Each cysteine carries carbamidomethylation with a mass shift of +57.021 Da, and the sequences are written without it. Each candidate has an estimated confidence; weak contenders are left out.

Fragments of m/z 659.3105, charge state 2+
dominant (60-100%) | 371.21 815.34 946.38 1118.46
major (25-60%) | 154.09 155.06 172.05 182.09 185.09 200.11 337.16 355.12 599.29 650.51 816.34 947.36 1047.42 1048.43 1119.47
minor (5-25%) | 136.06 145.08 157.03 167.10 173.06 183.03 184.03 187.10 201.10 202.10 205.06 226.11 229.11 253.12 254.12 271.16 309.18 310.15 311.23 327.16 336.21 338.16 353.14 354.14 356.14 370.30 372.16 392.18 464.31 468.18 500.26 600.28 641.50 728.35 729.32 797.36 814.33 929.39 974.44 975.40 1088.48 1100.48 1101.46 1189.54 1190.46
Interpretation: QAATMSEVEWR(+10.01), firm, 99%
Modifications: a heavy SILAC label on R11 | Formula: C49[13C]6H86N12[15N]4O19S | Matched intensity: 69% | Cleavages seen: 10 of 10 | Protein match: Signal recognition particle subunit SRP68 (SRP68, Q9UHB9) | Position in protein: 289-299 | Precursor neutral mass: 1316.606 Da | Residues whose order the peaks leave open: none
Identified fragments: y1-H2O (167.10), a2 (172.05), b2-H2O (182.09), y1 (185.09), b2 (200.11), b3-H2O (253.12), b3-NH3 (254.12), b3 (271.16), y2-H2O (353.14), b4-NH3 (355.12), b4-NH3 M+1 (356.14), y2 (371.21), b4 (372.16), y3 (500.26), y4 (599.29), y4 M+1 (600.28), prec-H2O^2 (650.51), y5 (728.35), y5 M+1 (729.32), y6-H2O (797.36), y6 (815.34), y6 M+1 (816.34), y7 (946.38), y8 (1047.42), y8 M+1 (1048.43), y9-H2O (1100.48), y9 (1118.46), y9 M+1 (1119.47), y10 (1189.54), y10 M+1 (1190.46)

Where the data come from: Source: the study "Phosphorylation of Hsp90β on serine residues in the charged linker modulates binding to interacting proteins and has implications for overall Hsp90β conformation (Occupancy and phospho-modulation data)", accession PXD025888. The specimen is from Homo sapiens. Instrument = Orbitrap Fusion. Fragments were measured at unit resolution, so match them within 0.5 m/z.